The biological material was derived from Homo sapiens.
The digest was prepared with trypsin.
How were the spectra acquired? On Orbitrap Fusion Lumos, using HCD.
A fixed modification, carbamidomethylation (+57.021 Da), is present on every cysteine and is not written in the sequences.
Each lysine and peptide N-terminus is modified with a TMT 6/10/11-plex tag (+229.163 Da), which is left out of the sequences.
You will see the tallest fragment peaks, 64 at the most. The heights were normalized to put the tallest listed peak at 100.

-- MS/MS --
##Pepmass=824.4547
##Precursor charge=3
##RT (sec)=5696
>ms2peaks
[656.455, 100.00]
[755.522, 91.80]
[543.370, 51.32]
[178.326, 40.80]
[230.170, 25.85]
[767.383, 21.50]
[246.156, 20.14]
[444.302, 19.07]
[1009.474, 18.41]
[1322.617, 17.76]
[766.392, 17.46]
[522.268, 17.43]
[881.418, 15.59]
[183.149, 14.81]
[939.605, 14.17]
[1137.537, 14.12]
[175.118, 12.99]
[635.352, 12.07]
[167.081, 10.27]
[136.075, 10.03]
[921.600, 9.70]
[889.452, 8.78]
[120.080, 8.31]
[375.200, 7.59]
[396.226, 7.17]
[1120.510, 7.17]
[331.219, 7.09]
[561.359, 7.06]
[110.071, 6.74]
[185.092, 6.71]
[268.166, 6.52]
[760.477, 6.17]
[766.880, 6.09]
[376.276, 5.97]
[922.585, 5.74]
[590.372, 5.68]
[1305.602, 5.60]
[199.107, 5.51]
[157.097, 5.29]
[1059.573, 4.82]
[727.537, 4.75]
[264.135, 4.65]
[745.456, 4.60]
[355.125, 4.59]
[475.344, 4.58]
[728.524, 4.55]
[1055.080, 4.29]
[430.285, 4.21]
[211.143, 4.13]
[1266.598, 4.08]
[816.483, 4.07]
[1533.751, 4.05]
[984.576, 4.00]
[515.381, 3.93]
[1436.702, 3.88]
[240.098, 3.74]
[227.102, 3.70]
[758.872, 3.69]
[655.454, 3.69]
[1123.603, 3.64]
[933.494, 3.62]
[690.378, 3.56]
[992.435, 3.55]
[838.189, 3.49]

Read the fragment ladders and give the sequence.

The precursor, m/z 824.4547 with charge state 3+, has neutral mass 2470.342 Da.

y ladder, starting at 19.018 for water plus a proton, read from the C-terminus:
y1 175.118: +156.100 = R
y2 246.156: +71.038 = A
y3 375.200: +129.044 = E
y4 522.268: +147.068 = F
y5 635.352: +113.084 = L/I
y6 766.392: +131.040 = M
y7 881.418: +115.026 = D
y8 1009.474: +128.056 = Q
y9 1137.537: +128.063 = Q
y11 1322.617: +185.080 = tentatively A + N, or G + Q, order unknown
The whole peptide (MH+) lies 1148.73 above the last y ion, matching residues left unassigned

The b series is read from the N-terminus and starts from a proton (1.007):
b1 331.219: +330.212 = T with the terminal +229.16
b2 444.302: +113.083 = L/I
b3 543.370: +99.068 = V
b4 656.455: +113.085 = L/I
b5 755.522: +99.067 = V
b7 939.605: +184.083 = tentatively P + S, order unknown

Given the precursor mass, the b ion at 939.605 and the y ion at 1322.617 break bonds that are 210.13 apart: tentatively L/I + P, order unknown

Together the steps give TLVLV<gap 184.083><gap 210.13><gap 185.080>QQDMLFEAR, with each open stretch written as its mass. L = Leu or Ile.

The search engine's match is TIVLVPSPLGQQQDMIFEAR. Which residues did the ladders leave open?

184.083 Da is PS, whose residues add up to 184.085.
210.13 Da is PL, whose residues add up to 210.137.
185.080 Da is GQ, whose residues add up to 185.080.
The peptide's calculated mass is 2470.346 Da.

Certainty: 99%
Peaks accounted for:
  120.080 Imm-F
  157.097 PS-CO internal
  167.081 PS-H2O internal
  175.118 y1
  183.149 PL-CO internal
  185.092 PS internal
  211.143 PL internal
  230.170 cleaved tag
  246.156 y2
  268.166 PLG internal
  331.219 b1
  375.200 y3
  396.226 PLGQ internal
  444.302 b2
  515.381 a3
  522.268 y4
  543.370 b3
  635.352 y5
  656.455 b4
  755.522 b5
  766.392 y6
  766.880 y13²⁺
  881.418 y7
  921.600 b7-H2O
  939.605 b7
  1009.474 y8
  1120.510 y9-NH3
  1137.537 y9
  1322.617 y11
Likely interfering peptide: IAFPSANEVFYNPVQEFNR, charge 3, m/z 824.42; its peaks: b3 561.359, b6 816.483, y7 889.452, b8 1059.573